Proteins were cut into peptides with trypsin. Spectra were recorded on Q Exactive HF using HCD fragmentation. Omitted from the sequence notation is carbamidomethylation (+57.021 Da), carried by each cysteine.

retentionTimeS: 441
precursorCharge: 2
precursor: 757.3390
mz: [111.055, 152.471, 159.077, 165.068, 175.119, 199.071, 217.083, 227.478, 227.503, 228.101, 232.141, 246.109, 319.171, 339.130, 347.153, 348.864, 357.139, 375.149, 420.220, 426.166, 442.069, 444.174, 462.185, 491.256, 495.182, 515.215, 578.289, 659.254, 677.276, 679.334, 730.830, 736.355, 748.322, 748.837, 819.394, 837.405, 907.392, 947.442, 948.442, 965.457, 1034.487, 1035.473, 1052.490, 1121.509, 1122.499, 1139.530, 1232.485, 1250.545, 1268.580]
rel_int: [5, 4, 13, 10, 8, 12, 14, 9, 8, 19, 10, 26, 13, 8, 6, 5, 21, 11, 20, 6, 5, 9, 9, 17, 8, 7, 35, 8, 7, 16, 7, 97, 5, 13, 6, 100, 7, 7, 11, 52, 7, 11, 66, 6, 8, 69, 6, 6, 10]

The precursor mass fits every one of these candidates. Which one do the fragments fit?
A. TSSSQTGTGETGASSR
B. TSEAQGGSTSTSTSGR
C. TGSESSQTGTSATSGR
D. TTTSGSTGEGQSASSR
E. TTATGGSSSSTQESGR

The peptide is TGSESSQTGTSATSGR (C). A count of matched b and y ions gives 3 for A, 4 for B, 18 for C, 2 for D and 3 for E.

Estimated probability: 99%
Marked peaks:
159.077 b2
175.119 y1
199.071 internal-SE-H2O
217.083 internal-SE
228.101 b3-H2O
232.141 y2
246.109 b3
319.171 y3
347.153 a4
357.139 b4-H2O
375.149 b4
420.220 y4
444.174 b5-H2O
462.185 b5
491.256 y5
578.289 y6
659.254 b7-H2O
677.276 b7
679.334 y7
736.355 y8
748.322 prec-H2O(2+)
748.837 prec-NH3(2+)
819.394 y9-H2O
837.405 y9
947.442 y10-H2O
948.442 y10-NH3
965.457 y10
1034.487 y11-H2O
1035.473 y11-NH3
1052.490 y11
1121.509 y12-H2O
1122.499 y12-NH3
1139.530 y12
1250.545 y13-H2O
1268.580 y13